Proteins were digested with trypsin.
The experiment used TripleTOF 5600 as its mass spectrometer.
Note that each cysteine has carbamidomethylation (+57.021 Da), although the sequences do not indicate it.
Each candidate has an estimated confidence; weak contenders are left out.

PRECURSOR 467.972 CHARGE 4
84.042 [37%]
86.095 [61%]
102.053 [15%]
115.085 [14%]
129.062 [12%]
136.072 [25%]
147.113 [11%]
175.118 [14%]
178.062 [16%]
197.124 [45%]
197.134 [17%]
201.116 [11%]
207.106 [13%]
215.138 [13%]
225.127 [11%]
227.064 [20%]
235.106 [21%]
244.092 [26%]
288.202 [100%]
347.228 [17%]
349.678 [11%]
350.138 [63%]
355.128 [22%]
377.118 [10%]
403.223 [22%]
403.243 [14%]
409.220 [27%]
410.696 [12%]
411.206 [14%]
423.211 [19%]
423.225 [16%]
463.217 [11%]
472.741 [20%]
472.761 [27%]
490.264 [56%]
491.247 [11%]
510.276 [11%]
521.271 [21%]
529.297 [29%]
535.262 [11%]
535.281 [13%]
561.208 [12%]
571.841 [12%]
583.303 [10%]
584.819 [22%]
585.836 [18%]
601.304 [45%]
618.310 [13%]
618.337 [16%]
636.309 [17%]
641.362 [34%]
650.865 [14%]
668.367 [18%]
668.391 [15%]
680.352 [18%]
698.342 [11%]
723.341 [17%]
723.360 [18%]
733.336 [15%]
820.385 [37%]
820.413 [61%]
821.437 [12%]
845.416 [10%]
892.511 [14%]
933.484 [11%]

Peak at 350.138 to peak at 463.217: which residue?
Difference 113.079, in line with leucine or isoleucine (L/I) (residue mass 113.084).

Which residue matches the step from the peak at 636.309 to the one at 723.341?
Gap 87.032: serine (S), residue mass 87.032.

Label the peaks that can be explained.
- 147.113: y1+ +K
- 347.228: y3+ +SL
- 636.309: y5+ +CE
- 723.341: y6+ +S
- 820.385: y7+ +P
- 410.696: y7++
- 933.484: y8+ +L
- 235.106: b2+ +YA
- 350.138: b3+ +D
- 463.217: b4+ +L
- 86.095: immonium L/I

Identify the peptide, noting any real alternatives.
* YADLTEDQLPSCESLK: very strong

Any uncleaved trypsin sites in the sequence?
None present.

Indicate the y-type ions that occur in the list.
y1, y3, y5, y6, y7 and y8.